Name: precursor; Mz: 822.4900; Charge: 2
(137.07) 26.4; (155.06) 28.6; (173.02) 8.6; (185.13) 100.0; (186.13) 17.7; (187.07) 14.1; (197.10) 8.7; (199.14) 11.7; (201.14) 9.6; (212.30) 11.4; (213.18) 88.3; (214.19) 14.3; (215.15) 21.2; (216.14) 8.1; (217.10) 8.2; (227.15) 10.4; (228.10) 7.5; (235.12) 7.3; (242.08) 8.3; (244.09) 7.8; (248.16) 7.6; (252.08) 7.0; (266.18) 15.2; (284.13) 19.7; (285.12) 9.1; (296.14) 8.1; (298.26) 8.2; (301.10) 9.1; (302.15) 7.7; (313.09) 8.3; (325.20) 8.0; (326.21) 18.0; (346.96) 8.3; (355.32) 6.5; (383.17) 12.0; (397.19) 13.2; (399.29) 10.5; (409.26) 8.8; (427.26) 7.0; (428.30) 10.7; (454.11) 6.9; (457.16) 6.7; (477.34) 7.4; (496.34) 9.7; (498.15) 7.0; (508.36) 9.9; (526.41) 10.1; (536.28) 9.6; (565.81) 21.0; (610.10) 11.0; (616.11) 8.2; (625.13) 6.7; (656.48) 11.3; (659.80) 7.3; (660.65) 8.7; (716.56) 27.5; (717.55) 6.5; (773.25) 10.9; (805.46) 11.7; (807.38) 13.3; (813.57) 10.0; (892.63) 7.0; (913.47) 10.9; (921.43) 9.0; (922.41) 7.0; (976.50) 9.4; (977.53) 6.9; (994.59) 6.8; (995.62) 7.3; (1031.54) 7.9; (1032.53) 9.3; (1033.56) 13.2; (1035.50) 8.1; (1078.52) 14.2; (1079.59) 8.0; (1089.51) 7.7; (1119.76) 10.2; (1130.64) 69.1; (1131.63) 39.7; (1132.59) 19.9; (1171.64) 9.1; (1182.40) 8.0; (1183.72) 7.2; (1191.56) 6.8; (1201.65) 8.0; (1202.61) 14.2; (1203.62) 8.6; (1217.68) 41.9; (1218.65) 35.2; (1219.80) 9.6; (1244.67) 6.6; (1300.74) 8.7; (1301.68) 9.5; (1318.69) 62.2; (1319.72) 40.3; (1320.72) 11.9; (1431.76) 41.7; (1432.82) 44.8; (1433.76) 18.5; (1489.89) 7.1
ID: VILTSPLIR(+10.01)DELEK(+8.01)
Confidence in the match: 0.99
PTMs: a heavy SILAC label on R9 and a heavy SILAC label on K14
Molecular formula: C61[13C]12H128N12[15N]6O23
Monoisotopic mass: 1642.9624 Da
Precursor error: +1.8 ppm
Explained intensity: 55%
Species: Homo sapiens
Precursor neutral mass: 1642.965 Da
Order taken from the database: V1-I2, R9-D10
Explained peaks:
* 137.07 = y(1)-H2O
* 155.06 = y(1)
* 185.13 = a(2)
* 213.18 = b(2)
* 284.13 = y(2)
* 298.26 = a(3)
* 326.21 = b(3)
* 397.19 = y(3)
* 399.29 = a(4)
* 409.26 = b(4)-H2O
* 427.26 = b(4)
* 496.34 = b(5)-H2O
* 526.41 = y(4)
* 565.81 = y(9) 2+
* 659.80 = y(11) 2+
* 716.56 = y(12) 2+
* 807.38 = y(6)
* 813.57 = parent-H2O 2+
* 1033.56 = y(8)
* 1130.64 = y(9)
* 1131.63 = y(9) isotope
* 1217.68 = y(10)
* 1218.65 = y(10) isotope
* 1301.68 = y(11)-NH3
* 1318.69 = y(11)
* 1319.72 = y(11) isotope
* 1431.76 = y(12)
* 1432.82 = y(12) isotope
* 1489.89 = b(13)

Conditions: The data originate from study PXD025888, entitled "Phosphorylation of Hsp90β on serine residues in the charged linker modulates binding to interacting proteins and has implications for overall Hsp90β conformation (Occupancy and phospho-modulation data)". This one is from Homo sapiens. Acquired on Orbitrap Fusion. The fragment scans are low resolution (about ±0.5 m/z).